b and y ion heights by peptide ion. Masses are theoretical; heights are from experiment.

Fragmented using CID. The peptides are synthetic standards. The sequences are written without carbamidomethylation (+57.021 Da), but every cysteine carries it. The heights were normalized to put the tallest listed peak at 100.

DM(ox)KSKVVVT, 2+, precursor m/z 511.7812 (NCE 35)
219.134 9 y2
263.070 8 b2
303.649 1 b5++
318.202 1 y3
353.184 1 b6++
380.750 5 y7++
391.165 2 b3
402.718 14 b7++
417.271 1 y4
452.252 100 b8++
454.268 67 y8++
478.197 2 b4
545.366 1 y5
606.292 2 b5
632.398 8 y6
705.360 8 b6
760.493 10 y7
804.428 18 b7
903.497 5 b8

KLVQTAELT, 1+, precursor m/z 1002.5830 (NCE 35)
341.255 1 b3
362.192 1 y3
433.229 1 y4
469.313 2 b4
534.277 1 y5
570.361 2 b5
641.398 8 b6
662.336 2 y6
761.404 1 y7
770.441 25 b7
874.488 1 y8
883.525 100 b8

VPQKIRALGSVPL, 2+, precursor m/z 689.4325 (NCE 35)
197.128 1 b2
229.155 36 y2
325.187 1 b3
328.223 2 y3
397.256 1 b7++
415.255 1 y4
453.282 2 b4
453.798 2 b8++
463.295 1 y9++
472.277 1 y5
482.309 1 b9++
525.825 34 b10++
527.343 2 y10++
566.366 17 b5
575.359 99 b11++
585.361 1 y6
591.372 3 y11++
623.885 14 b12++
639.898 19 y12++
656.398 1 y7
722.467 3 b6
793.504 3 b7
812.499 6 y8
906.588 15 b8
925.583 8 y9
963.610 3 b9
1050.642 11 b10
1053.678 4 y10
1149.710 100 b11
1181.736 3 y11
1278.789 1 y12